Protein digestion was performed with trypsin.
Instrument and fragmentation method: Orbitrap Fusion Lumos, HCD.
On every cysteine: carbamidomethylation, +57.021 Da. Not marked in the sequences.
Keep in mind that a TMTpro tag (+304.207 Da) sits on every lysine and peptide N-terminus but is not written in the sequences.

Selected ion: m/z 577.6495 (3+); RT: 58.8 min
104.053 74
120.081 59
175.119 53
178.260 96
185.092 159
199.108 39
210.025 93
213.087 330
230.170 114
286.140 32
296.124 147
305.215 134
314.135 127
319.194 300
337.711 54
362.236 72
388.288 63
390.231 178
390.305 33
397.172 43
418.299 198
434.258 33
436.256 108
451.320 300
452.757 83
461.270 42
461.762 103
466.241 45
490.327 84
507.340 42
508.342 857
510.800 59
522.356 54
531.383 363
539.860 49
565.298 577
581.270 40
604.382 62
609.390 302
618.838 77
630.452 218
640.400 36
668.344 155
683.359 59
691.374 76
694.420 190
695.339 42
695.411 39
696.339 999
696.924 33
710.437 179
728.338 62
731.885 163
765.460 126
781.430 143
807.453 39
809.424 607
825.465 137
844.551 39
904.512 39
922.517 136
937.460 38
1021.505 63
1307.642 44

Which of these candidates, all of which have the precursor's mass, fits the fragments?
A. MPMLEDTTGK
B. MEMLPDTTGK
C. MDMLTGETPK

MEMLPDTTGK, choice B. The b and y ions that match come to 7 for A, 12 for B and 2 for C.

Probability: 99%
Peak identities: Imm-M = 104.053, PD-CO internal = 185.092, PD internal = 213.087, PDT-H2O internal = 296.124, whole tag = 305.215, PDT internal = 314.135, b1 = 436.256, y1 = 451.320, y6-H2O(2+) = 452.757, y6(2+) = 461.762, y2 = 508.342, b2 = 565.298, y3 = 609.390, a3 = 668.344, b3 = 696.339, y4 = 710.437, a4 = 781.430, y5-H2O = 807.453, b4 = 809.424, y5 = 825.465, y6-H2O = 904.512, y6 = 922.517, b6 = 1021.505